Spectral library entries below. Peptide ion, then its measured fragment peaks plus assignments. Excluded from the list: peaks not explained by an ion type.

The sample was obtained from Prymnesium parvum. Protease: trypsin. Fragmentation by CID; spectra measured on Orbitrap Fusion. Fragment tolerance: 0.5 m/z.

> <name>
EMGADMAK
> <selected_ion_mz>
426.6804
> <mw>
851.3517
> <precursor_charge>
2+
Peak m/z & INTENSITY & annotation \\
130.07 & 2 & y1-NH3 \\
147.16 & 12 & y1 \\
218.20 & 12 & y2 \\
243.09 & 17 & b2-H2O \\
261.09 & 3 & b2 \\
296.63 & 3 & y6++ \\
300.07 & 4 & b3-H2O \\
349.19 & 10 & y3 \\
371.12 & 42 & b4-H2O \\
417.71 & 100 & prec-H2O++ \\
464.25 & 60 & y4 \\
486.19 & 11 & b5-H2O \\
535.26 & 3 & y5 \\
574.39 & 3 & y6-H2O \\
575.25 & 5 & y6-NH3 \\
592.30 & 34 & y6 \\
617.20 & 9 & b6-H2O \\
688.24 & 14 & b7-H2O \\
END
Conf.: 99%

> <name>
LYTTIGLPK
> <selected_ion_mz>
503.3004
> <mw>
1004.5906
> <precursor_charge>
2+
Peak m/z & INTENSITY & annotation \\
244.17 & 12 & y2 \\
249.18 & 36 & a2 \\
277.15 & 30 & b2 \\
357.20 & 5 & y3 \\
378.18 & 5 & b3 \\
379.18 & 2 & b3 isotope \\
397.28 & 4 & y4-NH3 \\
414.30 & 9 & y4 \\
461.24 & 4 & b4-H2O \\
494.31 & 100 & prec-H2O++ \\
527.42 & 4 & y5 \\
574.28 & 4 & b5-H2O \\
628.41 & 7 & y6 \\
629.33 & 2 & y6 isotope \\
729.50 & 66 & y7 \\
730.45 & 38 & y7 isotope \\
744.45 & 5 & b7-H2O \\
762.45 & 7 & b7 \\
763.45 & 3 & b7 isotope \\
892.56 & 5 & y8 \\
893.39 & 2 & y8 isotope \\
END
Conf.: 99%

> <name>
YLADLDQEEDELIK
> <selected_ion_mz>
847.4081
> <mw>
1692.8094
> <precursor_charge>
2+
Peak m/z & INTENSITY & annotation \\
249.17 & 17 & a2 \\
277.06 & 27 & b2 \\
348.24 & 14 & b3 \\
373.31 & 20 & y3 \\
463.28 & 17 & b4 \\
548.32 & 34 & a5 \\
576.43 & 45 & b5 \\
617.32 & 40 & y5 \\
691.33 & 35 & b6 \\
709.30 & 24 & y12++ \\
746.39 & 32 & y6 \\
801.28 & 15 & b7-H2O \\
802.34 & 18 & b7-NH3 \\
819.35 & 13 & b7 \\
838.88 & 53 & prec-H2O++ \\
875.48 & 54 & y7 \\
876.36 & 28 & y7 isotope \\
931.44 & 13 & b8-NH3 \\
948.57 & 19 & b8 \\
1003.47 & 62 & y8 \\
1004.55 & 27 & y8 isotope \\
1077.51 & 12 & b9 \\
1118.48 & 100 & y9 \\
1192.56 & 14 & b10 \\
1231.64 & 46 & y10 \\
1232.57 & 26 & y10 isotope \\
1346.64 & 74 & y11 \\
1347.66 & 30 & y11 isotope \\
1417.56 & 78 & y12 \\
1434.76 & 26 & b12 \\
1547.60 & 29 & b13 \\
END
Conf.: 99%